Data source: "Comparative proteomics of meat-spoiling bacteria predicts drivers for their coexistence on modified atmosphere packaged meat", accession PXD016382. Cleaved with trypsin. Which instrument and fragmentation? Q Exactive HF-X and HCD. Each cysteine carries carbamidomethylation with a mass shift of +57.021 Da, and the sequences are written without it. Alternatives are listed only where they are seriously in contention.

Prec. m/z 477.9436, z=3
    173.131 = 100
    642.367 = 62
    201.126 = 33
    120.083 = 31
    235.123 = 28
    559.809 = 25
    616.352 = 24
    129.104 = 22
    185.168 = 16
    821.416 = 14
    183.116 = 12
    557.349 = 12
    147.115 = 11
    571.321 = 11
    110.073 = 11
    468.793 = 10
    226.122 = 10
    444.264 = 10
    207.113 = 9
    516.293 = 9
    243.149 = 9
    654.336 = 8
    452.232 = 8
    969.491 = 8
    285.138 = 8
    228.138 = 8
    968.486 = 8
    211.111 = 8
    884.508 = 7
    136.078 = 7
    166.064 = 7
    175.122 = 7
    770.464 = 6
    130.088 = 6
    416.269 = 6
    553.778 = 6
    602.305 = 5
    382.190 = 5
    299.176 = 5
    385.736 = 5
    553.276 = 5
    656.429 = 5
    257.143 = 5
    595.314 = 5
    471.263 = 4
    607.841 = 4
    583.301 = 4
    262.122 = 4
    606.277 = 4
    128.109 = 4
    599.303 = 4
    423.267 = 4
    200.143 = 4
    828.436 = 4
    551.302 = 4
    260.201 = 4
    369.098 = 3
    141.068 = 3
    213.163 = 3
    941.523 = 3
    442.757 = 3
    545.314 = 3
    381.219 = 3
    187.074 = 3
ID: SILSFNKPEGAIR
Estimated probability: 99%
Formula: C64H106N18O19; Calculated mass: 1430.7882 Da; Mass error: +14.5 ppm; Matched intensity: 53%; Cleavage: one end was not made by the enzyme; Order not fixed by the main ion series: S1-I2, G10-I12
Annotated peaks:
    173.131 = 100 = a2
    642.367 = 62 = y6
    201.126 = 33 = b2
    120.083 = 31 = Imm-F
    235.123 = 28 = unassigned
    559.809 = 25 = y10(2+)
    616.352 = 24 = y11(2+)
    129.104 = 22 = unassigned
    185.168 = 16 = unassigned
    821.416 = 14 = unassigned
    183.116 = 12 = b2-H2O
    557.349 = 12 = unassigned
    147.115 = 11 = unassigned
    571.321 = 11 = unassigned
    110.073 = 11 = unassigned
    468.793 = 10 = unassigned
    226.122 = 10 = unassigned
    444.264 = 10 = b8(2+)
    207.113 = 9 = unassigned
    516.293 = 9 = y9(2+)
    243.149 = 9 = internal-NK
    654.336 = 8 = unassigned
    452.232 = 8 = unassigned
    969.491 = 8 = unassigned
    285.138 = 8 = unassigned
    228.138 = 8 = unassigned
    968.486 = 8 = unassigned
    211.111 = 8 = unassigned
    884.508 = 7 = y8
    136.078 = 7 = unassigned
    166.064 = 7 = unassigned
    175.122 = 7 = y1
    770.464 = 6 = y7
    130.088 = 6 = unassigned
    416.269 = 6 = y4
    553.778 = 6 = unassigned
    602.305 = 5 = unassigned
    382.190 = 5 = unassigned
    299.176 = 5 = unassigned
    385.736 = 5 = y7(2+)
    553.276 = 5 = unassigned
    656.429 = 5 = unassigned
    257.143 = 5 = unassigned
    595.314 = 5 = unassigned
    471.263 = 4 = unassigned
    607.841 = 4 = y11-NH3(2+)
    583.301 = 4 = unassigned
    262.122 = 4 = internal-FN
    606.277 = 4 = unassigned
    128.109 = 4 = unassigned
    599.303 = 4 = unassigned
    423.267 = 4 = unassigned
    200.143 = 4 = unassigned
    828.436 = 4 = unassigned
    551.302 = 4 = unassigned
    260.201 = 4 = unassigned
    369.098 = 3 = unassigned
    141.068 = 3 = unassigned
    213.163 = 3 = unassigned
    941.523 = 3 = unassigned
    442.757 = 3 = y8(2+)
    545.314 = 3 = y5
    381.219 = 3 = unassigned
    187.074 = 3 = internal-EG